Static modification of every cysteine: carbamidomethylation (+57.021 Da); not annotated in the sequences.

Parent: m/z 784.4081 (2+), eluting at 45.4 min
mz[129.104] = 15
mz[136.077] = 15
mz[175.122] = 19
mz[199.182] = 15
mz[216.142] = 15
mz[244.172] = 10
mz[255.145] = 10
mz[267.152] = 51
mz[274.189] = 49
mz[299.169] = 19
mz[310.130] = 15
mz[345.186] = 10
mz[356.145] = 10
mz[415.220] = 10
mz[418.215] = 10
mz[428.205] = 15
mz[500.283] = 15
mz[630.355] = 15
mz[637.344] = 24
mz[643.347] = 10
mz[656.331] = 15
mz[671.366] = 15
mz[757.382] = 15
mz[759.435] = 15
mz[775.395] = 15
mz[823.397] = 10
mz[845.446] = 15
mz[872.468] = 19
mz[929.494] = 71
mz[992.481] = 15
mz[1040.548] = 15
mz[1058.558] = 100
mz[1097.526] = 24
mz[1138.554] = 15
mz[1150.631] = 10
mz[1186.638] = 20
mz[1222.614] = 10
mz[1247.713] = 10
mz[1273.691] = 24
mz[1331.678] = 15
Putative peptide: FFSKEGLEIQDVR
Conf.: 99%
PTMs: none
Formula: C71H110N18O22
Monoisotopic mass: 1566.8042 Da
Mass error: -1.6 ppm
Share of listed intensity explained: 53%
Bond coverage: 8 of 12
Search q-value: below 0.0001
Fragment ions: 175.122 = y1; 274.189 = y2; 630.355 = y5; 872.468 = y7; 929.494 = y8; 1058.558 = y9; 1186.638 = y10; 1273.691 = y11; 637.344 = y11++; 1040.548 = y9-H2O; 267.152 = a2; 775.395 = precursor-H2O++

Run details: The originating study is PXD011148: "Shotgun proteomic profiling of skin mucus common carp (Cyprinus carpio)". The material is from Cyprinus carpio. Mucus solubilized in urea/thiourea/CHAPS lysis buffer, sonicated; 1D SDS-PAGE, silver staining, in-gel trypsin digestion; nano-LC on a 25 cm PepMap C18 column, TripleTOF 5600+ with IDA library runs and SWATH quantification. Sample conditions: material: skin mucus; treatment: Ichthyophthirius multifiliis exposure by cohabitation; time: 9 days post-exposure; group: exposed 9 days. Peptides were generated by digestion with trypsin. The spectra were recorded on TripleTOF 5600.